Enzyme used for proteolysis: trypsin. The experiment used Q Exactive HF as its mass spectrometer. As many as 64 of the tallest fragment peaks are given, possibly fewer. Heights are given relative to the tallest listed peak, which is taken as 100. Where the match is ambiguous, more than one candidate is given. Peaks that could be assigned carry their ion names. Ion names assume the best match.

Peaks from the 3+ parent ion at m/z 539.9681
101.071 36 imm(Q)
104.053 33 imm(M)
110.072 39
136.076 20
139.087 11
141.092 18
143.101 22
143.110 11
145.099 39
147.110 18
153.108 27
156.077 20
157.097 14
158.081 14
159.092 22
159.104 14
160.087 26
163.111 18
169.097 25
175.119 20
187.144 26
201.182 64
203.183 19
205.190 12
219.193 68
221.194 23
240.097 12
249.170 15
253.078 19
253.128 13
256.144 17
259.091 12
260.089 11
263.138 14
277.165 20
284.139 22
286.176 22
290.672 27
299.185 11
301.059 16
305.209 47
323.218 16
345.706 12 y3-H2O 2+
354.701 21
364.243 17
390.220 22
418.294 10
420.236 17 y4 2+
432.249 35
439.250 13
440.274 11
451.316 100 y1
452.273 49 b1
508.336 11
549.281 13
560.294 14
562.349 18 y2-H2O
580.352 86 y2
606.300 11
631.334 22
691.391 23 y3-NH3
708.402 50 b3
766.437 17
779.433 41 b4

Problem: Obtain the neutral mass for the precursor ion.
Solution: That works out to 1616.882 Da: (m/z − 1.00728) × 3.

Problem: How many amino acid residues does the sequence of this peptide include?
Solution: Peptide length = 8 residues.

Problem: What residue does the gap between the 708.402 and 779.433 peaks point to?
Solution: Observed 71.031, residue mass 71.037, matched to alanine (A).

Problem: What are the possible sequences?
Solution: [iTRAQ8plex]-FQQAMQEK[iTRAQ8plex], probability 99%

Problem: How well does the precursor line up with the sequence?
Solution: Compared with the calculated m/z (539.9675), the error amounts to +1.2 ppm.

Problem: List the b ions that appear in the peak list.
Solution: b1, b3 and b4.

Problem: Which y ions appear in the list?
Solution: y1, y2 and y4.

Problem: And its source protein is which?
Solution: Putative myosin heavy chain, non-muscle-like (C7M84_023302, A0A3R7MQU7), residues 411 to 418.